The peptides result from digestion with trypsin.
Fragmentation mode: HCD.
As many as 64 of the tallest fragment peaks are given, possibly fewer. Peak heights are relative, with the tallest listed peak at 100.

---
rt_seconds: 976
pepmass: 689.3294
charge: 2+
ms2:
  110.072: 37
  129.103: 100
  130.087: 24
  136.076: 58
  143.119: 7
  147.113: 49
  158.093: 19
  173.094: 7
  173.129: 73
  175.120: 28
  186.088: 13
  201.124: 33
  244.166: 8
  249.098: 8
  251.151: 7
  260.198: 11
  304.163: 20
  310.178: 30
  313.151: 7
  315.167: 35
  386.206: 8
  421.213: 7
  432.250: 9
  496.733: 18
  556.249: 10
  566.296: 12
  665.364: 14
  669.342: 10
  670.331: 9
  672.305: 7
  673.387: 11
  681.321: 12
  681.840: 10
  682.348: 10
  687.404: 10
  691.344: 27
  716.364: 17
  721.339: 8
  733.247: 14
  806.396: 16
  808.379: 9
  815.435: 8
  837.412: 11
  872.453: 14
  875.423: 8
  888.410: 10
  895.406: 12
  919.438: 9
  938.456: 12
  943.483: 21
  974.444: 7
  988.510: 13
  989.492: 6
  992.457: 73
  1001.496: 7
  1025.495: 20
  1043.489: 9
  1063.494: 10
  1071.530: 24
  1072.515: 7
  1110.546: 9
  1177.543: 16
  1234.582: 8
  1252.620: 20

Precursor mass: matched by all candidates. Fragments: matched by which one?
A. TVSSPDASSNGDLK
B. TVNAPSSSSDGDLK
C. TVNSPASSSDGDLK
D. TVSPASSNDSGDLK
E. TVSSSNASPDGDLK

B
Counting the matched b and y ions gives 5 for A, 13 for B, 9 for C, 5 for D and 5 for E.

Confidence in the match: confident, 99%
Peak annotations:
y1-H2O: 129.10
y1-NH3: 130.09
y1: 147.11
a2: 173.13
b2: 201.12
y2: 260.20
b3: 315.17
b4: 386.21
y4: 432.25
y10^2: 496.73
y7: 721.34
y8: 808.38
y9: 895.41
y10-H2O: 974.44
y10: 992.46
y11: 1063.49
y12: 1177.54